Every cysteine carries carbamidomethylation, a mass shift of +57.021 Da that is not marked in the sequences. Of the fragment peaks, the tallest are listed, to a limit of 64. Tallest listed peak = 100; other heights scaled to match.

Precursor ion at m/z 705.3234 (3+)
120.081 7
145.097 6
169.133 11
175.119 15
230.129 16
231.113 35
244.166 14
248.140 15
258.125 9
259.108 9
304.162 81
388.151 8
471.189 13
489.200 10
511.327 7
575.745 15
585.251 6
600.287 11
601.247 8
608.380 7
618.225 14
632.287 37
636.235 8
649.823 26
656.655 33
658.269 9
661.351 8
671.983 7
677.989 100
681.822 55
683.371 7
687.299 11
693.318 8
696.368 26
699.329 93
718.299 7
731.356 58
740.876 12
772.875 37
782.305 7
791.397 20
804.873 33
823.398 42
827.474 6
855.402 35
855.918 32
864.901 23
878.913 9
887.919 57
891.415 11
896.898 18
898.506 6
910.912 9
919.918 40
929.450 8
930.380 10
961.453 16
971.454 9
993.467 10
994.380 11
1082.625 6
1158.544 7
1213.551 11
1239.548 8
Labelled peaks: 175.12 y1 +R | 304.16 y2 +E | 782.31 y6 | 994.38 y8 +PD | 575.75 y9++ +R | 632.29 y10++ +L | 681.82 y11++ +V | 731.36 y12++ +V | 804.87 y13++ +M[Oxidation] | 855.40 y14++ +T | 919.92 y15++ +E | 718.30 y6-CH4SO | 930.38 y8-CH4SO | 600.29 y10-CH4SO++ | 649.82 y11-CH4SO++ | 772.88 y13-CH4SO++ | 823.40 y14-CH4SO++ | 887.92 y15-CH4SO++ | 910.91 y15-H2O++ | 258.13 b2-H2O | 259.11 b2-NH3 | 388.15 b3-NH3 | 489.20 b4-NH3 | 636.24 b5-NH3 | 896.90 b15-H2O++ | 248.14 a2 | 120.08 imm(F)
Proposed peptide: QFETM[Oxidation]VVLRPDM[Oxidation]SEDER, 0.99
PTMs: oxidation on M5 and oxidation on M12 | Elemental formula: C87H140N24O33S2 | Monoisotopic mass: 2112.9456 Da | Precursor mass error: +1.3 ppm | Matched intensity: 51% | From protein: 40S ribosomal protein S6 (KIW84_070690, A0A9D4ZS65) | Protein's organism: Pisum sativum | Residues the ladder does not order: Q1-F2, P10-D11, M12-D15

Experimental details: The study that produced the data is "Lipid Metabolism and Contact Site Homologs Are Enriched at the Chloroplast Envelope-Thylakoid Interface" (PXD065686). Species: Lathyrus oleraceus. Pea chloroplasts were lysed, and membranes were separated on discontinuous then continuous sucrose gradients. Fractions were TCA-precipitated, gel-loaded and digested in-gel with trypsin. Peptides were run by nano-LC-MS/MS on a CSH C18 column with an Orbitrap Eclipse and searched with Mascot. Recorded for this sample: material: chloroplast membrane fraction; extract: sucrose gradient membrane fraction, in-gel tryptic digest. Protein digestion was performed with trypsin. The peptides were measured on Orbitrap Eclipse.